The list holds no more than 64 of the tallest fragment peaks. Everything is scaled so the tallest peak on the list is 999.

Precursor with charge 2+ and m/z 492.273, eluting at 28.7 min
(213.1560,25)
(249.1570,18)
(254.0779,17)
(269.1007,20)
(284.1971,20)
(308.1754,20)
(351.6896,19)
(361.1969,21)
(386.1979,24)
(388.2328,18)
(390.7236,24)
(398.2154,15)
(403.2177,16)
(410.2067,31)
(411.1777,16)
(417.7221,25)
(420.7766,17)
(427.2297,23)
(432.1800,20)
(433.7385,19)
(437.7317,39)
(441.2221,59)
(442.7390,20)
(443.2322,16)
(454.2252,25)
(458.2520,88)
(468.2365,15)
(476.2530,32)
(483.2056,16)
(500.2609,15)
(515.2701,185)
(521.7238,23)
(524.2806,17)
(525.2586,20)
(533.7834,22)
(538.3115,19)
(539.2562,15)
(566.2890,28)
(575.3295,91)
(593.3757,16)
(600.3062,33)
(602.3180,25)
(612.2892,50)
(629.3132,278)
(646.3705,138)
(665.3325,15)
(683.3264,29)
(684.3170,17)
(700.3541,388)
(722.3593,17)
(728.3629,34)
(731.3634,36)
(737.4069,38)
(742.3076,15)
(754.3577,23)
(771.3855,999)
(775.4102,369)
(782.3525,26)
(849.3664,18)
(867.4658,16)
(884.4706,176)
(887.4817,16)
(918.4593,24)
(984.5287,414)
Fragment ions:
- y7, 771.3855
- y6, 700.3541
- y5, 629.3132
- y4, 515.2701
- y8, 884.4706
- y3, 458.2520
- y3-NH3, 441.2221
- y5-NH3, 612.2892
- y6-NH3, 683.3264
- b2, 213.1560
- y7 2+, 386.1979
- y7-NH3, 754.3577
- y2, 361.1969
- y8 2+, 442.7390
- b3, 284.1971
Rank 1: VLAANGPWR
Est. probability: 99%
Calculated monoisotopic mass: 982.5348 Da | Explained intensity: 55% | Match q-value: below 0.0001 | Protein: histidine kinase (cckA, A0A0H3C8Q4) | Protein positions: 102-110 | Species: Caulobacter vibrioides | Neutral mass: 982.531 Da | Order not fixed by the main ion series: W8-R9

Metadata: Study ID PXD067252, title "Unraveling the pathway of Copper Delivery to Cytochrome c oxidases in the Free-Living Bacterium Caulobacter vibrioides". Organism of origin: Caulobacter vibrioides NA1000. Experimental condition: strain: NA1000; material: whole cells. The proteins were cleaved with trypsin. What were the spectra measured on? timsTOF Pro.